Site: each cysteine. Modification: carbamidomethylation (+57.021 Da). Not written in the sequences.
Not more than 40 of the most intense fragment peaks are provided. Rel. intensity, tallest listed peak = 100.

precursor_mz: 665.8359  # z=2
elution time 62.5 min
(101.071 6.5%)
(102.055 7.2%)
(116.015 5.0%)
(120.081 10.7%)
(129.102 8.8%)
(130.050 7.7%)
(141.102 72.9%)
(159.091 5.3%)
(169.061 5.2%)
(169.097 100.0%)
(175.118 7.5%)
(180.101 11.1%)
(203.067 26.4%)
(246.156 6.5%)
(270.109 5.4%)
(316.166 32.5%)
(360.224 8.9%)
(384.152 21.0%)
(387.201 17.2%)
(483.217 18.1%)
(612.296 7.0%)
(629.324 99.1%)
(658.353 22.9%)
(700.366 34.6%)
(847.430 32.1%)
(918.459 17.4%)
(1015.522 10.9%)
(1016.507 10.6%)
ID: SDIPAFAPGDNVK (confidence 99%)
Mods: none | Formula: C59H91N15O20 | Measured neutral mass: 1329.657 Da
Peak identities:
  629.32 y6
  700.37 y7
  316.17 int(PAF)
  847.43 y8
  203.07 b2
  384.15 int(PGDN)
  483.22 int(PGDNV)
  918.46 y9
  387.20 int(PAFA)
  1015.52 y10
  120.08 imm(F)
  360.22 y3
  129.10 y1-H2O
  612.30 y6-NH3
  270.11 int(PGD)

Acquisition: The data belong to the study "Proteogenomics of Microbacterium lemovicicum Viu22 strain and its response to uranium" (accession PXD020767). Organism of origin: Microbacterium sp. LEw-1055. Sample details: strain: Viu22. Digestion was done with trypsin. What were the spectra measured on? Q Exactive HF.